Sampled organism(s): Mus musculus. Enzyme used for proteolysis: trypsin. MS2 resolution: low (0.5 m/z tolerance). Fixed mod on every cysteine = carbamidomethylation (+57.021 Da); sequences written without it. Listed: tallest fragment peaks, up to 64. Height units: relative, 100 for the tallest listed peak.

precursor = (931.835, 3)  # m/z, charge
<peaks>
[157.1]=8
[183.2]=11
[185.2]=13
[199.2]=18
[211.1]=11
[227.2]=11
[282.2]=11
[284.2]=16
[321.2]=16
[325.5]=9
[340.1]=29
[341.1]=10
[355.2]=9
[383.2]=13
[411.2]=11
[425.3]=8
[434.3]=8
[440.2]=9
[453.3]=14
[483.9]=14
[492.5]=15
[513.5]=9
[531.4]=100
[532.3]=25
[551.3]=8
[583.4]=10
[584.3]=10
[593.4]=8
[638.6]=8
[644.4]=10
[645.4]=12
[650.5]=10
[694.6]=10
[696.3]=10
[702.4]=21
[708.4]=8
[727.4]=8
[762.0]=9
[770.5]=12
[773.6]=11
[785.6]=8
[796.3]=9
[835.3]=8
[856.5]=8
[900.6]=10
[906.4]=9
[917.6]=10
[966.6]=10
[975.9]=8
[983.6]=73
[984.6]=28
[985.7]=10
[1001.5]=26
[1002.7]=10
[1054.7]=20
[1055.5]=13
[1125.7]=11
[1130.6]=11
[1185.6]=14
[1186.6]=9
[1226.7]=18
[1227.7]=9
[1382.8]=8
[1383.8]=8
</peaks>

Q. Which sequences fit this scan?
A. KAGSKETPTTPSPEGVTAAPLEIPISSK [99%]

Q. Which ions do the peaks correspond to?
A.
y3: 321.2
y4: 434.3
y5: 531.4
y6: 644.4
y7: 773.6
y9: 983.6
y10: 1054.7
y11: 1125.7
y12: 1226.7
y14: 1382.8
b7: 702.4
b9: 900.6
b10: 1001.5
b12: 1185.6
b12++: 593.4
b17++: 835.3
y9-NH3: 966.6
b2-NH3: 183.2
b6-H2O: 583.4
y9++ or b10-H2O++: 492.5
y5 isotope: 532.3
y9 isotope: 984.6
b10 isotope: 1002.7
y10 isotope: 1055.5
b12 isotope: 1186.6
y12 isotope: 1227.7
y14 isotope: 1383.8

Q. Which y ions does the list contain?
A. y3, y4, y5, y6, y7, y9, y10, y11, y12 and y14.

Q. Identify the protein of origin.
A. Nascent polypeptide-associated complex subunit alpha, muscle-specific form (Naca, P70670), residues 1389 to 1416.

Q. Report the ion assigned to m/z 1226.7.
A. m/z 1226.7, ion y12, the last 12 residues (TAAPLEIPISSK), charge 1+.